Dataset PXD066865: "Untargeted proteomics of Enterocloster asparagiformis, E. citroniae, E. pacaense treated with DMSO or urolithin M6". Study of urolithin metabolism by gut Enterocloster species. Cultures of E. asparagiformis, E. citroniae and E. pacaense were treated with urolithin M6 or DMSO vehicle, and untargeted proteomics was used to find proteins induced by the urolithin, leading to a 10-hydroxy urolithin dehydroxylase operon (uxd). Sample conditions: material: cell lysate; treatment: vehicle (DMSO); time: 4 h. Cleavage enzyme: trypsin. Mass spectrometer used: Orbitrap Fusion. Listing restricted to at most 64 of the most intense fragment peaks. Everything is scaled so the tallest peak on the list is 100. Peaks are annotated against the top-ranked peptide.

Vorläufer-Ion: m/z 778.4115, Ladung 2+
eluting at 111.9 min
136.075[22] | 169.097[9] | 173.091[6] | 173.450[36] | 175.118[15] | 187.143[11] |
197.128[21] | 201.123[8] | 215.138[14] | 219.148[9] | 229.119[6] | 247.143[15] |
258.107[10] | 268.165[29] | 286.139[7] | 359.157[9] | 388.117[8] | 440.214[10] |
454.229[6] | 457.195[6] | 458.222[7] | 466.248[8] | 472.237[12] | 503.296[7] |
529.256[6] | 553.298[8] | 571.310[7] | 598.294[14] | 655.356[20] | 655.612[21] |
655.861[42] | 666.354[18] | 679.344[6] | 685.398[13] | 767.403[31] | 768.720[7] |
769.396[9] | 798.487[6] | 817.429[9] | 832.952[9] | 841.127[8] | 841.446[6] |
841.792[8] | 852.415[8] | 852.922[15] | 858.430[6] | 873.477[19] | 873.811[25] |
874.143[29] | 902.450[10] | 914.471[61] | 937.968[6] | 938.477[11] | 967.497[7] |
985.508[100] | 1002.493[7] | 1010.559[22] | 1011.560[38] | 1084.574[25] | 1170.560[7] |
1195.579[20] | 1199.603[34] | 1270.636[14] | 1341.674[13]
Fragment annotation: y1 (175.118), y4 (503.296), y5 (666.354), y6 (767.403), y7 (914.471), y8 (985.508), y9 (1084.574), y10 (1199.603), y11 (1270.636), y12 (1341.674), b2 (215.138), b5 (472.237), b6 (571.310), y8-H2O (967.497), b2-H2O (197.128), b3-H2O (268.165), b5-H2O (454.229), b6-H2O (553.298), a2 (187.143), precursor-H2O^2 (769.396), int TA (173.091), int AAD (258.107), int ADV (286.139), int TAAD (359.157), imm. Y (136.075)
Top hit: LTAADVAFTYNTLR (prob. 0.99)
Share of listed intensity explained: 49% | Cleavages seen: 10 of 13 | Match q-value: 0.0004 | Organism: [Clostridium] asparagiforme | Precursor neutral mass: 1554.808 Da | Order not fixed by the main ion series: L1-T2, N11-L13